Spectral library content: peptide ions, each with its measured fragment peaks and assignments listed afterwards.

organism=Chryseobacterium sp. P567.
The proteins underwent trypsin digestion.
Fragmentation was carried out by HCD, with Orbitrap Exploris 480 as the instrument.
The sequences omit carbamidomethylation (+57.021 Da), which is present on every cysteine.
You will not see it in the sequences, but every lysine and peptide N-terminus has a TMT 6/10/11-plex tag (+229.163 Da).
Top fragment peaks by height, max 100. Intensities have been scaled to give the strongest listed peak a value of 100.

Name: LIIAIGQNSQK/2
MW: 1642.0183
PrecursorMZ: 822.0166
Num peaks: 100
110.071 3
111.509 2
119.403 3
120.081 2
131.968 2
136.076 5
144.533 2
157.133 2
165.436 1
173.150 5
175.156 5
186.087 1 internal GQ
186.153 4
188.160 4
197.128 2
202.078 20
227.175 2 internal II
229.167 3
229.186 2
230.170 100 intact tag
248.181 7
298.213 3 internal IIA
313.243 3
315.259 32 a(1)
330.270 2
342.249 1
342.274 2
343.254 88 b(1)
344.214 3
376.276 38 y(1)
428.344 17 a(2)
455.354 2
456.338 94 b(2)
487.307 3 y(2)-NH3
491.283 2
504.334 13 y(2)
532.367 2
541.427 8 a(3)
568.430 2
569.422 68 b(3)
591.366 19 y(3)
612.464 5 a(4)
613.387 2
635.332 2
639.460 2
640.405 1
640.459 94 b(4)
661.328 2
688.381 4 y(4)-NH3
705.409 23 y(4)
725.548 6 a(5)
735.375 1
736.375 2
753.543 39 b(5)
754.430 2
776.451 2
799.505 2
810.565 11 b(6)
813.013 7 parent-H2O++
813.505 23 parent-NH3++
815.458 2 y(5)-H2O
816.440 5 y(5)-NH3
827.589 3
833.466 14 y(5)
845.455 2
855.454 2
872.480 2 y(6)-H2O
873.462 7 y(6)-NH3
889.491 2
890.488 88 y(6)
895.529 1
910.629 2 a(7)
919.499 2
938.623 11 b(7)
986.547 4 y(7)-NH3
1003.573 43 y(7)
1030.577 3
1052.667 7 b(8)
1057.585 5 y(8)-NH3
1074.610 62 y(8)
1139.703 5 b(9)
1152.658 2
1156.725 2
1169.683 2 y(9)-H2O
1170.672 4 y(9)-NH3
1187.694 50 y(9)
1267.763 5 b(10)
1283.752 3 y(10)-NH3
1285.774 4
1300.778 34 y(10)
1396.834 2
1413.864 11
1467.887 3
1468.876 4
1470.889 5
1484.903 10
1485.902 21
1486.903 25
1487.908 27
1488.908 30
Assignment confidence: high